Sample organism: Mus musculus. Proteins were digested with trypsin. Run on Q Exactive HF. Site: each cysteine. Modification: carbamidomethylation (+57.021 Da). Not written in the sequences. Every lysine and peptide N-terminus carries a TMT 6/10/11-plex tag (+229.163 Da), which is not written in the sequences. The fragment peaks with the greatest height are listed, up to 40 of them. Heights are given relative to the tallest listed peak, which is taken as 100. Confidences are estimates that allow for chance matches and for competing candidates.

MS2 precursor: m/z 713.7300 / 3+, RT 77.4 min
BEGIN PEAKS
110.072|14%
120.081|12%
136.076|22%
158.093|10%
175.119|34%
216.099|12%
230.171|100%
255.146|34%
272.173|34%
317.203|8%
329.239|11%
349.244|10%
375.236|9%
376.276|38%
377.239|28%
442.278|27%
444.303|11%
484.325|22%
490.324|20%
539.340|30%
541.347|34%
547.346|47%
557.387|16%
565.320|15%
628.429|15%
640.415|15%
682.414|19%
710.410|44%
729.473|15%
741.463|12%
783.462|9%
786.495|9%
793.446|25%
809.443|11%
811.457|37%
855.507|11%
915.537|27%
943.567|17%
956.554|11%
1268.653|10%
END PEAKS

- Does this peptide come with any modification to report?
  No, nothing to report.

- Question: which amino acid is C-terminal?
  Arginine, symbol R.

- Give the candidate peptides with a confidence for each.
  {"FIGYTLGSDTNTVVGLPR": "very high"}

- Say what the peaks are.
  175.119 y1
272.173 y2
442.278 y4
541.347 y5
640.415 y6
741.463 y7
855.507 y8
956.554 y9
377.239 b1
490.324 b2
547.346 b3
710.410 b4
811.457 b5
158.093 y1-NH3
255.146 y2-NH3
793.446 b5-H2O
349.244 a1
682.414 a4
783.462 a5
216.099 internal-TN
120.081 immonium F
136.076 immonium Y
230.171 whole tag

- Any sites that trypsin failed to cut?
  It has none.